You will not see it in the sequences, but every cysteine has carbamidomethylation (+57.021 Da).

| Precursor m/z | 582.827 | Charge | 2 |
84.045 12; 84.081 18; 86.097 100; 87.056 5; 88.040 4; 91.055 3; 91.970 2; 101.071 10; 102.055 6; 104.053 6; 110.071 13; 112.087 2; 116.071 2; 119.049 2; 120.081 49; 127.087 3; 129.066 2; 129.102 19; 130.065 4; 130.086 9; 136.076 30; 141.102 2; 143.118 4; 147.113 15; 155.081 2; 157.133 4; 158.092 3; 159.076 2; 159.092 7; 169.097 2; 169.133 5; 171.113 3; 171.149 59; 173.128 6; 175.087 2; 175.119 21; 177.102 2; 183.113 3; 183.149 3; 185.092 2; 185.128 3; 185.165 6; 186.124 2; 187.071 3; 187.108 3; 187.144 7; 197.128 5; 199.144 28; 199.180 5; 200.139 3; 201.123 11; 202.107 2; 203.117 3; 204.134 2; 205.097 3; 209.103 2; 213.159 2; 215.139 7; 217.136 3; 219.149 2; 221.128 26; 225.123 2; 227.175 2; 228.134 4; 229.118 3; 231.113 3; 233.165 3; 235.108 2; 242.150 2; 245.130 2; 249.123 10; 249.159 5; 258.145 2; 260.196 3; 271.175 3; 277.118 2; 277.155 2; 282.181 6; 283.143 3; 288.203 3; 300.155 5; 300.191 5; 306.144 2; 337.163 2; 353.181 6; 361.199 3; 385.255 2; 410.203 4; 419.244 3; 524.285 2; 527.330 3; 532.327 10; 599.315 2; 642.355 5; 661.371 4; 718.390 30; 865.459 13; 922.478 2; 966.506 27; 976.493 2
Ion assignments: y(1) +R (175.12), y(2) +I (288.20), y(3) +M (419.24), y(4) +L (532.33), y(5) +E (661.37), y(6) +G (718.39), y(7) +F (865.46), y(8) +T (966.51), b(2) +VV (199.14), b(3) +T (300.19), y(1)-NH3 (158.09), y(2)-NH3 (271.18), y(9)-H2O^2 (524.29), b(3)-H2O (282.18), a(2) (171.15), int. GE-CO (159.08), int. VT-CO (173.13), int. FG-CO (177.10), int. VT-H2O (183.11), int. GE (187.07), int. VT (201.12), int. FG (205.10), int. LM-CO (217.14), int. TF-CO (221.13), int. TF-H2O (231.11), int. LM (245.13), int. TF (249.12), int. GEL (300.16), int. TFG (306.14), imm E-H2O (84.05), imm L/I (86.10), imm E (102.06), imm M (104.05), imm R-NH3 (112.09), imm F (120.08)
Proposed sequence: VVTFGELMIR
Est. probability: 0.98
Close rivals: -
Monoisotopic mass: 1163.6373 Da
Matched intensity: 62%
Bond coverage: 8 of 9
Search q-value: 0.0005
Stretches of unproven order: none

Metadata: The digesting enzyme was trypsin. Spectra from Q Exactive, fragmentation method HCD.